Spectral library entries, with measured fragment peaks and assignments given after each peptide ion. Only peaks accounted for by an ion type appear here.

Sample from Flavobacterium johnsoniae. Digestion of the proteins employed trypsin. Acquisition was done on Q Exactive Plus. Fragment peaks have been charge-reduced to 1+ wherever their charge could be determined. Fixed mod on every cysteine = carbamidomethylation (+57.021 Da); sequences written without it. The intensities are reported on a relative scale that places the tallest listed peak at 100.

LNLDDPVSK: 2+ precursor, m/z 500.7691
72.082 21 imm V
84.082 3 imm K-NH3
86.097 100 imm L/I
129.102 4 y(1)-H2O
147.113 4 y(1)
228.135 3 b(2)
430.264 8 y(4)
545.295 5 y(5)
660.321 8 y(6)
887.443 10 y(8)
Match probability: 98%

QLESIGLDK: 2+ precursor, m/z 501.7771
84.045 38 imm E-H2O
84.081 34 imm K-NH3
86.097 100 imm L/I
88.040 12 imm D
101.071 28 a(1)
102.055 48 imm E
129.102 56 y(1)-H2O
130.087 19 y(1)-NH3
147.113 47 y(1)
173.128 7 int SI-CO
201.123 9 int SI
214.155 33 a(2)
224.139 26 b(2)-H2O
225.123 31 b(2)-NH3
240.134 8 int SIG-H2O
242.149 11 b(2)
243.133 7 int LE
244.130 7 y(2)-H2O
258.145 13 int SIG
262.139 60 y(2)
371.196 7 b(3)
375.223 13 y(3)
432.245 98 y(4)
440.213 8 b(4)-H2O
441.198 7 b(4)-NH3
545.328 25 y(5)
610.321 20 b(6)-H2O
632.363 74 y(6)
743.391 29 y(7)-H2O
761.403 62 y(7)
838.430 12 b(8)-H2O
Match probability: 99%

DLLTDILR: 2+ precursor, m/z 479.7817
86.097 55 imm L/I
175.118 11 y(1)
187.142 3 int LT-CO
201.123 100 a(2)
215.139 5 int LT
229.118 40 b(2)
271.176 2 y(2)-NH3
288.201 2 y(2)
330.165 3 int LTD
401.285 18 y(3)
516.313 18 y(4)
617.360 78 y(5)
712.436 5 y(6)-H2O
730.445 66 y(6)
Match probability: 99%